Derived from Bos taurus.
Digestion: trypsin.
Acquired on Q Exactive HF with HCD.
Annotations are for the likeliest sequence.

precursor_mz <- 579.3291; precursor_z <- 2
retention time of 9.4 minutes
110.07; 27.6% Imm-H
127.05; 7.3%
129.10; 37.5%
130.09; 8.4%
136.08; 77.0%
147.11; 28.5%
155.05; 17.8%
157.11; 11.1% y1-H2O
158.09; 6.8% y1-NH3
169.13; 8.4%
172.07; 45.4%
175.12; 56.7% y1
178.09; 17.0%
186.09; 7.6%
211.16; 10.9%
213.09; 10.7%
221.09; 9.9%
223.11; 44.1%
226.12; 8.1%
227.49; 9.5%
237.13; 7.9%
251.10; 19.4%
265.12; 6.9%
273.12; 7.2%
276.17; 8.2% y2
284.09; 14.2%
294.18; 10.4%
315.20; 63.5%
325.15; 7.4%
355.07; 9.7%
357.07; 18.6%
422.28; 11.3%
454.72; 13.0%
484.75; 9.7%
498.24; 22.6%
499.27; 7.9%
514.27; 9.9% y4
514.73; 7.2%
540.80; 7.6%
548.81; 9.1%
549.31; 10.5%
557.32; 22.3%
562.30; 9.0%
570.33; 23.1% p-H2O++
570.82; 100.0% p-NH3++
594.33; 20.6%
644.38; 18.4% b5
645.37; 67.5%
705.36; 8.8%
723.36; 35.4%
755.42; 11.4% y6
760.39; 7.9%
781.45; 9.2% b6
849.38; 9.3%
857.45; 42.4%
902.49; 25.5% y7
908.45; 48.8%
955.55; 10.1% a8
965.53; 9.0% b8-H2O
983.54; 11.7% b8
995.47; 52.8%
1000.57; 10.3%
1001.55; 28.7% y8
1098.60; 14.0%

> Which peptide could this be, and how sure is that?
1) RVFLQHTTR, high, 99%

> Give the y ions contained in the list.
y1, y2, y4, y6, y7 and y8.

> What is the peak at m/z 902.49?
m/z 902.49, ion y7, the last 7 residues (FLQHTTR), charge 1+.

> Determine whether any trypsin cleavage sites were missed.
Count: 1. Location: after R1.

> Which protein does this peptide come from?
Endoplasmic reticulum metallopeptidase 1 (ERMP1, A0ABI0NKG0), residues 691 to 699.